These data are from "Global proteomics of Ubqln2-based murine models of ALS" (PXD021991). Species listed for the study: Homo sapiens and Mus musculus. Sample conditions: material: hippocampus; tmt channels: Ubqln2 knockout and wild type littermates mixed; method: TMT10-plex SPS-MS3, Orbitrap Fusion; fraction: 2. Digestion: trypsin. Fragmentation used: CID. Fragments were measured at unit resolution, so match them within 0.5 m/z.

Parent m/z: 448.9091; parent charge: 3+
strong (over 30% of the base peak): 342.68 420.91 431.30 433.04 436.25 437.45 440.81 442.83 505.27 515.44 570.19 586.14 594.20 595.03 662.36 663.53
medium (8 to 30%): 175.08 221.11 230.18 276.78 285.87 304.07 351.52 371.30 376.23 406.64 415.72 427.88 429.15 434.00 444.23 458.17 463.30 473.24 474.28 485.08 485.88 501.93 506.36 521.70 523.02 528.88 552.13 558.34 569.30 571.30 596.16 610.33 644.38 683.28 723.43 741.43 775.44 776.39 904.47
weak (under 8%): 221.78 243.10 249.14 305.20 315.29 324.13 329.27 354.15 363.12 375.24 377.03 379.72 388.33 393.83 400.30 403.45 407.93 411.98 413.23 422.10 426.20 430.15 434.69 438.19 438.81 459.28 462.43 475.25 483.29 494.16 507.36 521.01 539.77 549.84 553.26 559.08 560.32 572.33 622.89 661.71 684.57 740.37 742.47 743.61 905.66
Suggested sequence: [TMT6plex]-LN[Deamidated]GFLEHER 99%
Modifications: a TMT 6/10/11-plex tag on the N-terminus and deamidation on N2
Calculated monoisotopic mass: 1343.7037 Da
Precursor error: +1.3 ppm
Cleavages seen: 8 of 8
Organism: Mus musculus
Precursor neutral mass: 1343.705 Da
Residues whose order the peaks leave open: none
Fragment ions: 442.83 is parent-H2O 3+; 662.36 is b4; 570.19 is y4; 515.44 is b3; 586.14 is b8 2+; 663.53 is b4 iso1; 458.17 is b2; 571.30 is y4 iso1; 175.08 is y1; 415.72 is y6 2+; 501.93 is y8 2+; 304.07 is y2; 683.28 is y5; 775.44 is b5; 521.70 is b7 2+; 904.47 is b6; 285.87 is y4 2+; 776.39 is b5 iso1; 459.28 is b2 iso1; 905.66 is b6 iso1; 315.29 is a1